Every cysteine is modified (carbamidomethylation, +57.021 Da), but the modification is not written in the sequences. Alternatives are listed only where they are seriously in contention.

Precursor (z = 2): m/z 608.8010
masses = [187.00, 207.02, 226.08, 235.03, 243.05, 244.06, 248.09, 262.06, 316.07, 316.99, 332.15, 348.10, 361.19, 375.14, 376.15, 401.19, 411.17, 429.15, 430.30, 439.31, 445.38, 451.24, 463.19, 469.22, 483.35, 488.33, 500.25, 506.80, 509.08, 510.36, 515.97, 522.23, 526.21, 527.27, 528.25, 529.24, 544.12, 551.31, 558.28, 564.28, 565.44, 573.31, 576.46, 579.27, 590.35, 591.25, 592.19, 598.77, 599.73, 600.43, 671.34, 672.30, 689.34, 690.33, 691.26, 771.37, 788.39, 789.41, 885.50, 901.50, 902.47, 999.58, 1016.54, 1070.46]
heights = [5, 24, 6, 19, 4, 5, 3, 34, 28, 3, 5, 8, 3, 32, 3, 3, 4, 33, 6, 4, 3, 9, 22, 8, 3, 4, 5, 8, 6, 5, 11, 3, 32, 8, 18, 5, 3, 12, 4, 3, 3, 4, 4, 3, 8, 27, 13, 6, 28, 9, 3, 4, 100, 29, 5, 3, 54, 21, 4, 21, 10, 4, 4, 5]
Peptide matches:
1. DAELVYGHNAK: confident, 99%
Mods: none | Chemical formula: C53H81N15O18 | Theoretical neutral mass: 1215.5884 Da | Matched intensity: 61% | Bond coverage: 10 of 10 | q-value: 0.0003 | Precursor neutral mass: 1215.587 Da | Residues whose order the peaks leave open: none
What each peak is: 187.00 = b2 | 316.07 = b3 | 332.15 = y3 | 401.19 = a4 | 411.17 = b4-H2O | 429.15 = b4 | 430.30 = b4 iso1 | 451.24 = y4-H2O or y8^2 | 469.22 = y4 | 515.97 = y9^2 | 526.21 = y5 | 527.27 = y5 iso1 | 528.25 = b5 | 529.24 = b5 iso1 | 551.31 = y10^2 | 599.73 = precursor-H2O^2 | 671.34 = y6-H2O | 672.30 = y6-NH3 | 689.34 = y6 | 690.33 = y6 iso1 | 771.37 = y7-NH3 | 788.39 = y7 | 789.41 = y7 iso1 | 885.50 = b8 | 901.50 = y8 | 902.47 = y8 iso1 | 999.58 = b9 | 1070.46 = b10

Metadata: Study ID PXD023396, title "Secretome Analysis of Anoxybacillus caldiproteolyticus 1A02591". The analysed material came from Thermaerobacillus caldiproteolyticus. Sample details: strain: 1A02591; material: culture supernatant (secretome); medium: casein medium (0.3% casein, 0.2% yeast extract, artificial seawater, pH 7.5); time: 12 h growth at 55°C; extract: TCA/acetone precipitated proteins, trypsin digest; genome: JAEILW000000000. Protease used: trypsin. These are CID spectra acquired on LTQ Orbitrap Elite. Fragment m/z values are accurate only to about 0.5.